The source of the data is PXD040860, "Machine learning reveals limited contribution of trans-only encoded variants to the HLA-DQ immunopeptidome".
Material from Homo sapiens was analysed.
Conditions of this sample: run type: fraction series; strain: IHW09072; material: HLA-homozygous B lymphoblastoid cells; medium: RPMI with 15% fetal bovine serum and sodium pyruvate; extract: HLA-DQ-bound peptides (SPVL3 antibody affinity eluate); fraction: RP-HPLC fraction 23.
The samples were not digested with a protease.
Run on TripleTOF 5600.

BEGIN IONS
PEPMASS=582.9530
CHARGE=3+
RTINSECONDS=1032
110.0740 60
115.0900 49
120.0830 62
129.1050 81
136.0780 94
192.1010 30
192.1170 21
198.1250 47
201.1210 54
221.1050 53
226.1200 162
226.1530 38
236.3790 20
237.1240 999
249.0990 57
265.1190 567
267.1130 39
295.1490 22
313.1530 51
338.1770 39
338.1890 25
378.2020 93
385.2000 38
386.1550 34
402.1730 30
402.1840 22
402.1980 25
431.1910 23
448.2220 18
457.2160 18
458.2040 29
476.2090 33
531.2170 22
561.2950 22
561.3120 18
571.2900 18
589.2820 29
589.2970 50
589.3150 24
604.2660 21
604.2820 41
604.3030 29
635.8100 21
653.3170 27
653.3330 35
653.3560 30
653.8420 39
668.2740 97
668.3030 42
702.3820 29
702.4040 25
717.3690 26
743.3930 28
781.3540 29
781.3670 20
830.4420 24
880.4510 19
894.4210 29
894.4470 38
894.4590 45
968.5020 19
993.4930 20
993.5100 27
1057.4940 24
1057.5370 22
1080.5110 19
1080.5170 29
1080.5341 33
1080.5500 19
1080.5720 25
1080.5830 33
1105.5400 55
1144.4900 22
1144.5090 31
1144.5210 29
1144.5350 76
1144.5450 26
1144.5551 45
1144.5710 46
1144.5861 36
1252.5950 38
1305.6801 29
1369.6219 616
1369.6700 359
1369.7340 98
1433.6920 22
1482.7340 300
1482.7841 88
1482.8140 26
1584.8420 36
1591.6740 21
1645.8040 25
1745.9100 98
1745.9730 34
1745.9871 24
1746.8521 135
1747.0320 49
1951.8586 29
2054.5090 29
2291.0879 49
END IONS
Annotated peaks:
- 110.0740: immonium H
- 136.0780: immonium Y
- 198.1250: internal PQ-CO
- 226.1200: internal PQ
- 237.1240: a2
- 265.1190: b2
- 313.1530: internal PQS
- 378.2020: b3
- 402.1840: y3
- 531.2170: y4
- 589.2970: internal PQSYL
- 604.2820: y5-CH4SO
- 668.2740: y5
- 702.3820: internal PQSYLI
- 717.3690: y6-CH4SO
- 781.3670: y6
- 894.4470: y7
- 993.5100: y8-CH4SO
- 1057.4940: y8
- 1080.5500: y9-CH4SO
- 1144.5450: y9
- 1369.6700: y11
- 1482.7340: b12
- 1645.8040: y13
- 1746.8521: precursor
Hits: {"TYLPQSYLIHEHM[Oxidation]V": "80%", "TYLPQSYLIHEH[Oxidation]MV": "20%"}
Protein match: Integral membrane protein 2B (ITM2B, Q9Y287)
Protein's organism: Homo sapiens